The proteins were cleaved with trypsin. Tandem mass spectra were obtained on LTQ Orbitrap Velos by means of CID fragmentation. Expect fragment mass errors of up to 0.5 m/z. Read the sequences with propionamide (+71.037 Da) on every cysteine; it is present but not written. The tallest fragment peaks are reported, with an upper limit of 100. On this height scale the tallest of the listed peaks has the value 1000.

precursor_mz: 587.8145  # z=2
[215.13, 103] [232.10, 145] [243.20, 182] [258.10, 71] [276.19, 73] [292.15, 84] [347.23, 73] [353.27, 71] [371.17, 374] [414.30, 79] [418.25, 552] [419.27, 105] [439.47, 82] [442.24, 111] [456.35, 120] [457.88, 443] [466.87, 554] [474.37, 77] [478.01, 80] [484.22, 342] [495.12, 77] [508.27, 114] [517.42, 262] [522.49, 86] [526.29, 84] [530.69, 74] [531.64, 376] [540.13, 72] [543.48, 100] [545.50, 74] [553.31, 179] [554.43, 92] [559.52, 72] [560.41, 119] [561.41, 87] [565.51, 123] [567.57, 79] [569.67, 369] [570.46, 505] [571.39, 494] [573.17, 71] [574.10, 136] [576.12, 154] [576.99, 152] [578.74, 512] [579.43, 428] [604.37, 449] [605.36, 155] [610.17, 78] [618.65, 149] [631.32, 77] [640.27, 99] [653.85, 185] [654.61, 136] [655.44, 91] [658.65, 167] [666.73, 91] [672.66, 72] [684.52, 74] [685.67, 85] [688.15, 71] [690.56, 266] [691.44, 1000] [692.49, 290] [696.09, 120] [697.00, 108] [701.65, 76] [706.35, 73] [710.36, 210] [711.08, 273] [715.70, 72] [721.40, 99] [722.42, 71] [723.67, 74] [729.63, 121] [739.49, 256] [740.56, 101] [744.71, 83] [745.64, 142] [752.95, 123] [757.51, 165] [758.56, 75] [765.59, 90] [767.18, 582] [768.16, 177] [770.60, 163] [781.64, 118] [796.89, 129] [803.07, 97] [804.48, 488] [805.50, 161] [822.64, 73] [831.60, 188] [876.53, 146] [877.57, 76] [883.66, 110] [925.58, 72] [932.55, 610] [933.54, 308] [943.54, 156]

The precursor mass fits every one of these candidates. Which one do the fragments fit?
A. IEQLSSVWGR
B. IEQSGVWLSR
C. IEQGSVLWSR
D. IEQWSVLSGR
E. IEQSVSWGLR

A

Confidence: confident
Annotation: 232.10 is y2, 418.25 is y3, 517.42 is y4, 604.37 is y5, 691.44 is y6, 804.48 is y7, 932.55 is y8, 466.87 is y8^2+, 531.64 is y9^2+, 243.20 is b2, 371.17 is b3, 484.22 is b4, 757.51 is b7, 943.54 is b8, 353.27 is b3-H2O, 553.31 is b5-H2O, 739.49 is b7-H2O, 925.58 is b8-H2O, 456.35 is a4, 215.13 is a2 or y2-NH3, 578.74 is prec-H2O^2+, 419.27 is y3 M+1, 605.36 is y5 M+1, 692.49 is y6 M+1, 740.56 is b7-H2O M+1, 758.56 is b7 M+1, 805.50 is y7 M+1, 933.54 is y8 M+1